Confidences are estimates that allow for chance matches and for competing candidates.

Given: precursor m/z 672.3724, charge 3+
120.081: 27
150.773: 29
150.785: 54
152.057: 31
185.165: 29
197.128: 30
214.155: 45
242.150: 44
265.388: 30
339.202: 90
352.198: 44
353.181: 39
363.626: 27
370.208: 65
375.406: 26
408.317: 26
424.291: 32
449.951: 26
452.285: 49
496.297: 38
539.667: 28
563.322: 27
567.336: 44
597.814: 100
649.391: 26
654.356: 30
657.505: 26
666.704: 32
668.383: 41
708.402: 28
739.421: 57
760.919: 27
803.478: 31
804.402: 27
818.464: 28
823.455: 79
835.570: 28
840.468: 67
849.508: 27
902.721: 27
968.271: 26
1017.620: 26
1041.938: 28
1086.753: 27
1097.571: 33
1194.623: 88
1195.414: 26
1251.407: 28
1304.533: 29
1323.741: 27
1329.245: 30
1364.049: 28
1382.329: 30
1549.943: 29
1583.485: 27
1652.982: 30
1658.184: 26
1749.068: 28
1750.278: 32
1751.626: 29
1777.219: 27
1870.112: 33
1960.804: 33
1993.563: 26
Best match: QLQPLQLPAGETATAALHR (almost certain)
Molecular formula: C88H147N27O27 | Error: -0.3 ppm | Share of listed intensity explained: 45% | Bond coverage: 10 of 18 | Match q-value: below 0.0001 | From protein: phosphoribosylformylglycinamidine synthase (CHLRE_08g364800v5, A8J3Y6) | Taxon: Chlamydomonas reinhardtii | Neutral mass: 2014.095 Da | Order taken from the database: Q1-L2, P4-Q6, A9-E11, A16-R19
Peak labels:
496.297: y4
567.336: y5
668.383: y6
739.421: y7
840.468: y8
1097.571: y11
1194.623: y12
597.814: y12^2+
654.356: y13^2+
823.455: y16^2+
242.150: b2
370.208: b3
708.402: b6
352.198: b3-18
353.181: b3-17
563.322: b5-17
803.478: b7-18
214.155: a2
339.202: internal-LQP
452.285: internal-LQPL

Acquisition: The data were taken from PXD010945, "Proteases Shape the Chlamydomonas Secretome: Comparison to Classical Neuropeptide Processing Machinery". Species sampled: Chlamydomonas reinhardtii. Experimental condition: material: soluble secretome of mating gametes; extract: SDS-PAGE gel slice, tryptic digest. Proteins were proteolysed with trypsin. Source instrument: Orbitrap Fusion.